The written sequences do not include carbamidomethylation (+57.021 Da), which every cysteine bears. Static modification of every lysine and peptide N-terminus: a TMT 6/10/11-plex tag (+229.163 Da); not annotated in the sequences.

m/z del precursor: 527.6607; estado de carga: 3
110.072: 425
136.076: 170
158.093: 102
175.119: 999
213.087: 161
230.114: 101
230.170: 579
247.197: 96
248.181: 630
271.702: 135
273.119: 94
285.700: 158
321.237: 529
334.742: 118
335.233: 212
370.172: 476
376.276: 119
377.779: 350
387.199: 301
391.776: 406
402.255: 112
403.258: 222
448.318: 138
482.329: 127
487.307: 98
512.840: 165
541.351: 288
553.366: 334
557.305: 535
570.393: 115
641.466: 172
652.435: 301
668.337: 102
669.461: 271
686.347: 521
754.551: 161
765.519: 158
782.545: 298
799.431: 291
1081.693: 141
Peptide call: RLAVLIEGLPDR (99%)
Chemical formula: C68[13C]4H126N19[15N]O19
Calculated mass: 1579.9613 Da
Precursor error: -0.6 ppm
Intensity explained: 71%
Precursor neutral mass: 1579.960 Da
Residues the ladder does not order: R1-A3, P10-D11
Explained peaks: {"y1": 175.12, "intact tag": 230.17, "y5": 557.31, "y6": 686.35, "y3-NH3": 370.17, "b5 2+": 391.78, "b3-NH3": 553.37, "y3": 387.20, "b4-NH3": 652.44, "b5": 782.55, "y7": 799.43, "b8 2+": 541.35, "b4": 669.46, "b4 2+": 335.23, "a4": 641.47, "b7 2+": 512.84, "int(PD)": 213.09, "a5": 754.55, "b3 2+": 285.70, "b5-NH3": 765.52, "b8": 1081.69, "b6 2+": 448.32, "b2-NH3": 482.33, "b3": 570.39, "y6-H2O": 668.34, "y1-NH3": 158.09, "y2-NH3": 273.12}

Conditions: Species sampled: Synechococcus elongatus PCC 7942 = FACHB-805. Acetone precipitation, TFE-assisted reduction/alkylation, trypsin/LysC digestion, C18 StageTip cleanup, TMT labelling and pooling; nanoLC C18 125-min gradient on Q Exactive HF-X, top-15 HCD DDA. Recorded for this sample: strain: PCC 7942; method: TMT labelling, nanoLC-MS/MS Q Exactive HF-X, HCD DDA; mixed conditions: uninduced, 2 h induced, 4 h induced degron system (3 replicates each). Protease used: trypsin.